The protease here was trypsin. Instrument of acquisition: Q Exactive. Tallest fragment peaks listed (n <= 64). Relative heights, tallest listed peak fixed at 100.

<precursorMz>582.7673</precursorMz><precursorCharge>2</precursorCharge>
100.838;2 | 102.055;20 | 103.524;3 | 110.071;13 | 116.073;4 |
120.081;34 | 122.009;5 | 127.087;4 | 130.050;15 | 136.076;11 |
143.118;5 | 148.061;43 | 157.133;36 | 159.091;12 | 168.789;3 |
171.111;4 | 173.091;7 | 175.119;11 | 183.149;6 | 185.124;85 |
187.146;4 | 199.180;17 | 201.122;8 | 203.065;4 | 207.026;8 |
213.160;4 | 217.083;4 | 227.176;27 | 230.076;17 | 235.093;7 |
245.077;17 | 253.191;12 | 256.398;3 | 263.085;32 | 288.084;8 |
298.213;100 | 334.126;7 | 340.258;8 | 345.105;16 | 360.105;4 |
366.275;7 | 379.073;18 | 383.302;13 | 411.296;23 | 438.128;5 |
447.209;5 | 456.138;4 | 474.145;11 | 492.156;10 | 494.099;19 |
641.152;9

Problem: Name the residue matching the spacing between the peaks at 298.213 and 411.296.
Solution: Taking the difference yields 113.083, in agreement with leucine or isoleucine (L/I), residue mass 113.084.

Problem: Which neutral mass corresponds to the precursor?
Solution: 1163.520 Da, from (m/z − 1.00728) × 2.

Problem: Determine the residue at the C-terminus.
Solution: That is glutamate (E).

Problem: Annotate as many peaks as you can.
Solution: 148.061 y1+, 263.085 y2+, 492.156 y5+, 641.152 y6+, 298.213 b3+, 411.296 b4+, 130.050 y1-H2O+, 245.077 y2-H2O+, 360.105 y3-H2O+, 474.145 y5-H2O+, 157.133 a2+, 383.302 a4+, 230.076 internal-GGD, 288.084 internal-GDD, 340.258 internal-LLL, 345.105 internal-GGDD, 379.073 internal-C(mmts)GGD, 102.055 imm E

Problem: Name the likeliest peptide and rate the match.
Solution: ALLLLC(mmts)GGDDE
How sure: very strong

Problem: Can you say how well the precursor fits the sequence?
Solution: The calculated value is m/z 582.7674, and the resulting error is -0.2 ppm.